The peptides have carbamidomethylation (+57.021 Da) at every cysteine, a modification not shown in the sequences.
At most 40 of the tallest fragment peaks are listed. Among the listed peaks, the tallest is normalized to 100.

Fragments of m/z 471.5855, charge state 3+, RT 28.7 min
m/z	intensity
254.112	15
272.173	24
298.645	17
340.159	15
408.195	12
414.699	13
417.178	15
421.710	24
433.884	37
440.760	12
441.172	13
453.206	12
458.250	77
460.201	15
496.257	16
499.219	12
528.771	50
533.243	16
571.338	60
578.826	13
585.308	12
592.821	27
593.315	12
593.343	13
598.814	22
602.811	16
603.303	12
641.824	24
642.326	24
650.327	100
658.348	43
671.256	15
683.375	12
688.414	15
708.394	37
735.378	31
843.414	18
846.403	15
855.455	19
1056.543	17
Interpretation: LDKNSFHIWPR
Assignment confidence: very high
Mods: none
Mass error: -1.0 ppm
Intensity explained: 51%
Backbone bonds with an ion: 8 of 10
Residues whose order the peaks leave open: N4-S5, P10-R11
Assigned peaks:
272.173	y2
458.250	y3
571.338	y4
708.394	y5
855.455	y6
1056.543	y8
528.771	y8++
592.821	y9++
650.327	y10++
421.710	b7++
641.824	y10-NH3++
642.326	y10-NH3++ isotope

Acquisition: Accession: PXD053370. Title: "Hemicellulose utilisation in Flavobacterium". The origin of the sample is Flavobacterium sp. F52. Experimental condition: strain: DSM2064 (UW101); material: whole cells; medium: minimal A medium with xyloglucan. Cleavage enzyme: trypsin. The mass spectrometer used for acquisition was Orbitrap Fusion.